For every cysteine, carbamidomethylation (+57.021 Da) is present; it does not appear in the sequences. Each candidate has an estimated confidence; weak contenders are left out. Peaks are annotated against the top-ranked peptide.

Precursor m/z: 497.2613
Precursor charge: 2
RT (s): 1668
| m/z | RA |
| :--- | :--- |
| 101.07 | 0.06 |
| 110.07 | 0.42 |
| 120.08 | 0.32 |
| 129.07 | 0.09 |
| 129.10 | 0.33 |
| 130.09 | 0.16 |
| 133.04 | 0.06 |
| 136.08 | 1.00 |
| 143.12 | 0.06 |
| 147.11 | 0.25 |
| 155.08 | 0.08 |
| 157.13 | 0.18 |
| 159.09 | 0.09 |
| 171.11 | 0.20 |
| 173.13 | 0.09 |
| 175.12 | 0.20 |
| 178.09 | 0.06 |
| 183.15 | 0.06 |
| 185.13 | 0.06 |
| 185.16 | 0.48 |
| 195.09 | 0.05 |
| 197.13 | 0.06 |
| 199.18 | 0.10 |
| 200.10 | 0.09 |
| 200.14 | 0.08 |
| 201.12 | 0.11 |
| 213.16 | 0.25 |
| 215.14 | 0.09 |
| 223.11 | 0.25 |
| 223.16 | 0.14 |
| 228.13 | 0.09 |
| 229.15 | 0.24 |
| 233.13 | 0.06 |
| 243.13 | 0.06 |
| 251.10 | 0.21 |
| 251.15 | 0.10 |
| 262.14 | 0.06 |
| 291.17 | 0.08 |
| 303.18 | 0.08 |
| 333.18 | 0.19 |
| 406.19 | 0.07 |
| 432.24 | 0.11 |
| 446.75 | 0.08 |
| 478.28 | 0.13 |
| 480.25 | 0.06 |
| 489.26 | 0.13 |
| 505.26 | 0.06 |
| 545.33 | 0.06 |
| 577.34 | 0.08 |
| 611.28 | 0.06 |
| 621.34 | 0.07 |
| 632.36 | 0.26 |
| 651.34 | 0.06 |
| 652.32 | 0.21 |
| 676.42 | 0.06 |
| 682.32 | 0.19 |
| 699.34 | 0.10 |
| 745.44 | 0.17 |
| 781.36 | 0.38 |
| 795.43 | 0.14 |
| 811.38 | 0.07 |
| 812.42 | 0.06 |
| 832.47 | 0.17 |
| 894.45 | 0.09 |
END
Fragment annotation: {"immonium Y": 136.08, "immonium W": 159.09, "y1": 175.12, "a2": 185.16, "b2": 213.16, "y3": 303.18, "y4": 489.26, "b4": 505.26, "y5": 652.32, "y6": 781.36, "y7": 894.45}
Candidate: VLEYWAGR (0.99)
Modifications: none; Calculated monoisotopic mass: 992.5080 Da; Share of listed intensity explained: 31%; Bonds covered: 6 of 7; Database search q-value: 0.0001; Observed mass: 992.508 Da; Residues whose order the peaks leave open: A6-G7

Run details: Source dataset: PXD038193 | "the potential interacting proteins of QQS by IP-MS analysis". The sample originates from Arabidopsis thaliana. Conditions of this sample: material: anthers; time: flower stage 12-15; genotype: wild type; extract: anti-FLAG immunoprecipitation. Protease used: trypsin. Fragment spectra were generated by HCD and measured on LTQ.